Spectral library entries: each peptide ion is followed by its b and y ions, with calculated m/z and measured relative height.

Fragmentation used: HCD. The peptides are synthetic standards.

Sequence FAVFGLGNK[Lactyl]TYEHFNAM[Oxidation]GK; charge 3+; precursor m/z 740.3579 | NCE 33
1413.647:0.054 y11
1213.531:0.193 y10
1112.483:0.145 y9
951.446:0.127 y16++
949.420:0.094 y8
877.912:0.225 y15++
849.401:0.081 y14++
820.377:0.129 y7
792.859:0.247 y13++
764.348:0.073 y12++
707.327:0.054 y11++
683.318:0.060 y6
607.269:0.048 y10++
536.250:0.085 y5
422.207:0.069 y4
351.170:0.096 y3
318.181:0.236 b3
219.113:1.000 b2
204.134:0.166 y2
147.113:0.135 y1

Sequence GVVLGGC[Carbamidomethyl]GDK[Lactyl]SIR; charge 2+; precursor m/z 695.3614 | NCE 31
1332.694:0.007 y12
1233.626:0.014 y11
1134.557:0.025 y10
1021.473:0.334 y9
964.452:0.153 y8
747.400:0.260 y6
690.378:0.057 y5
643.323:0.004 b7
617.316:0.006 y11++
575.351:0.140 y4
551.763:0.017 b11++
511.240:0.039 y9++
483.293:0.006 b6
482.729:0.089 y8++
426.271:0.019 b5
375.235:0.111 y3
369.250:0.036 b4
288.203:0.036 y2
256.166:1.000 b3
175.119:0.379 y1
157.097:0.407 b2

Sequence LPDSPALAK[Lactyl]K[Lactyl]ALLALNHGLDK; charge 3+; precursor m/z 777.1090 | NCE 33
1635.943:0.085 y14
1564.906:0.085 y13
1364.790:0.349 y12
1349.767:0.079 b12
1236.683:0.253 b11
1164.674:0.589 y11
1108.618:0.085 y20++
1093.636:0.530 y10
1060.092:0.131 y19++
1002.578:0.117 y18++
980.552:0.830 y9
965.530:0.267 b9
959.062:0.408 y17++
910.536:0.048 y16++
875.017:0.078 y15++
867.468:1.000 y8
818.475:0.100 y14++
796.431:0.406 y7
782.956:0.090 y13++
765.414:0.192 b8
694.377:0.175 b7
683.347:0.291 y6
682.898:0.050 y12++
675.387:0.037 b12++
618.845:0.139 b11++
583.327:0.212 b10++
582.840:0.046 y11++
581.293:0.250 b6
569.304:0.276 y5
547.322:0.062 y10++
490.780:0.107 y9++
434.238:0.082 y8++
432.245:0.213 y4
413.203:0.157 b4
398.719:0.042 y7++
375.224:0.039 y3
342.177:0.026 y6++
326.171:0.103 b3
262.140:0.103 y2
211.144:0.156 b2
147.113:0.136 y1

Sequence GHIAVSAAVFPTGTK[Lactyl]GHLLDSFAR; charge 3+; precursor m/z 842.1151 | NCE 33
1817.954:0.063 y16
1718.886:0.331 y15
1571.818:0.884 y14
1474.765:0.129 y13
1373.717:0.173 y12
1316.696:0.055 y11
1215.648:0.143 y10
1151.621:0.046 b12
1109.087:0.075 y21++
1024.034:0.074 y19++
1015.532:0.331 y9
980.518:0.045 y18++
958.510:0.100 y8
953.520:0.074 b10
909.481:0.033 y16++
859.947:0.446 y15++
821.452:0.130 y7
806.452:0.136 b9
786.412:0.674 y14++
737.886:0.096 y13++
708.367:0.179 y6
707.383:0.188 b8
687.362:0.085 y12++
658.852:0.033 y11++
636.346:0.089 b7
595.283:0.120 y5
565.309:0.058 b6
480.257:0.335 y4
478.277:0.205 b5
379.209:0.468 b4
308.172:0.600 b3
246.156:0.039 y2
195.088:1.000 b2
175.119:0.142 y1

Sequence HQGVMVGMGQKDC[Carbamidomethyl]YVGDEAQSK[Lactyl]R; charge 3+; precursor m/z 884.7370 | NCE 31
1258.072:0.004 y22++
1224.585:0.113 y10
1194.043:0.030 y21++
1061.522:0.343 y9
1050.478:0.038 y18++
1000.944:0.047 y17++
972.433:0.022 y16++
962.454:1.000 y8
905.432:0.070 y7
790.405:0.257 y6
714.813:0.003 b13++
709.345:0.017 b7
692.812:0.021 y11++
661.363:0.232 y5
652.324:0.004 b6
612.796:0.056 y10++
590.326:0.237 y4
577.284:0.011 b11++
531.265:0.060 y9++
462.267:0.245 y3
422.215:0.172 b4
375.235:0.065 y2
323.146:0.057 b3
266.125:0.265 b2
175.119:0.338 y1

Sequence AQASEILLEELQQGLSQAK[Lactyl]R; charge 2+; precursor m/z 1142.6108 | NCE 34
1798.007:0.154 y15
1684.923:0.551 y14
1571.839:0.868 y13
1458.755:1.000 y12
1329.712:0.806 y11
1200.670:0.560 y10
1087.585:0.623 y9
1084.552:0.087 b10
959.527:0.522 y8
955.509:0.072 b9
831.468:0.641 y7
826.467:0.074 b8
774.447:0.089 y6
713.383:0.165 b7
661.363:0.575 y5
600.299:0.233 b6
574.331:0.184 y4
487.215:0.223 b5
446.272:0.287 y3
375.235:0.206 y2
271.140:0.208 b3
200.103:0.538 b2
175.119:0.636 y1

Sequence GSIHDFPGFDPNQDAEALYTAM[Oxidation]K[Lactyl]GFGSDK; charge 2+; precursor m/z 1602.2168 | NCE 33
1073.469:0.579 b10
958.442:0.299 b9
810.399:0.314 y7
657.299:0.955 b6
610.283:0.688 y6
553.262:0.336 y5
510.231:1.000 b5
406.193:0.341 y4
395.204:0.233 b4

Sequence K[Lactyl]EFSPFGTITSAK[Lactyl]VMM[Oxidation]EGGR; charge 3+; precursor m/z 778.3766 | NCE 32
1672.803:0.032 y15
1367.666:0.017 y12
1254.582:0.320 y11
1153.534:0.515 y10
1079.541:0.133 b9
1066.502:0.242 y9
1002.482:0.148 y18++
995.465:0.441 y8
966.457:0.233 b8
958.463:0.047 b16++
865.409:0.233 b7
836.905:0.030 y15++
808.388:0.212 b6
795.349:1.000 y7
734.860:0.025 y13++
696.280:0.904 y6
669.832:0.012 b12++
661.319:0.080 b5
634.314:0.190 b11++
590.798:0.122 b10++
565.240:0.350 y5
564.266:0.112 b4
540.274:0.063 b9++
498.236:0.121 y8++
483.732:0.146 b8++
477.234:0.164 b3
433.208:0.073 b7++
418.204:0.185 y4
404.697:0.031 b6++
331.163:0.083 b5++
330.166:0.757 b2
289.162:0.443 y3
175.119:0.507 y1

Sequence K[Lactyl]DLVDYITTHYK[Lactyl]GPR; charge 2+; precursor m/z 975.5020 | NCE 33
1634.854:0.051 y13
1521.770:0.096 y12
1422.701:0.385 y11
1307.674:0.206 y10
1144.611:0.215 y9
1031.527:0.596 y8
930.479:0.287 y7
829.432:0.245 y6
692.373:0.206 y5
643.330:0.102 b5
529.309:0.157 y4
528.303:0.095 b4
429.234:1.000 b3
329.193:0.131 y3
316.150:0.927 b2
272.172:0.056 y2
175.119:0.411 y1

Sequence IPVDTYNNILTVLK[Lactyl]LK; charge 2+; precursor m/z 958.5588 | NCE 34
1803.026:0.054 y15
1705.974:0.199 y14
1606.905:0.412 y13
1491.878:0.205 y12
1456.805:0.057 b13
1390.830:0.320 y11
1343.721:0.121 b12
1244.652:0.059 b11
1227.767:0.503 y10
1113.724:0.364 y9
1030.520:0.413 b9
999.681:0.335 y8
917.436:0.756 b8
902.017:0.157 y15++
886.597:1.000 y7
803.393:0.182 b7
773.513:0.796 y6
672.465:0.381 y5
573.397:0.974 y4
526.287:0.174 b5
460.313:0.941 y3
425.239:0.386 b4
310.213:0.260 b3
260.197:0.445 y2
211.144:0.921 b2
147.113:0.489 y1

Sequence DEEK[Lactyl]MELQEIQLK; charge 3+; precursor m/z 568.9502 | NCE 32
1204.504:0.032 b9
1131.608:0.032 y9
1075.461:0.013 b8
1000.567:0.052 y8
947.403:0.037 b7
871.525:0.182 y7
834.319:0.358 b6
758.441:0.621 y6
730.887:0.014 y11++
705.276:0.220 b5
666.366:0.025 y10++
630.382:1.000 y5
602.756:0.020 b9++
574.235:0.828 b4
566.308:0.017 y9++
501.340:0.485 y4
474.205:0.023 b7++
436.266:0.022 y7++
417.663:0.006 b6++
388.255:0.314 y3
379.724:0.067 y6++
374.119:0.294 b3
353.142:0.010 b5++
287.621:0.053 b4++
260.197:0.443 y2
251.173:0.043 y4++
245.077:0.272 b2
147.113:0.275 y1

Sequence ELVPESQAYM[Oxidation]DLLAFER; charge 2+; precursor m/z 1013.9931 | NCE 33
1685.784:0.197 y14
1588.731:0.104 y13
1459.689:0.295 y12
1372.657:0.143 y11
1244.598:0.318 y10
1173.561:0.340 y9
1010.498:0.239 y8
863.462:0.302 y7
843.396:0.234 y14++
748.435:0.513 y6
635.351:0.315 y5
522.267:0.445 y4
451.230:0.343 y3
304.162:0.202 y2
243.134:1.000 b2
175.119:0.701 y1

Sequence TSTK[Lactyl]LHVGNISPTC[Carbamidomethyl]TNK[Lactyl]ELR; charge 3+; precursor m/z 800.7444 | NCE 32
1561.764:0.008 y13
1210.643:0.699 b11
1123.611:0.381 b10
1057.015:0.027 b18++
1056.049:0.010 y17++
1010.527:0.771 b9
992.494:0.005 b17++
992.483:0.005 y7
896.484:0.175 b8
839.462:0.507 b7
832.452:1.000 y6
740.394:0.496 b6
731.405:0.420 y5
704.875:0.025 b13++
695.853:0.022 y11++
654.351:0.013 b12++
617.362:0.321 y4
605.825:0.174 b11++
603.335:0.049 b5
562.309:0.140 b10++
505.767:0.403 b9++
490.251:0.169 b4
420.235:0.045 b7++
417.246:0.257 y3
416.730:0.038 y6++
366.206:0.050 y5++
309.184:0.012 y4++
302.171:0.212 b5++
290.135:0.046 b3
288.203:0.389 y2
189.087:0.459 b2
175.119:0.525 y1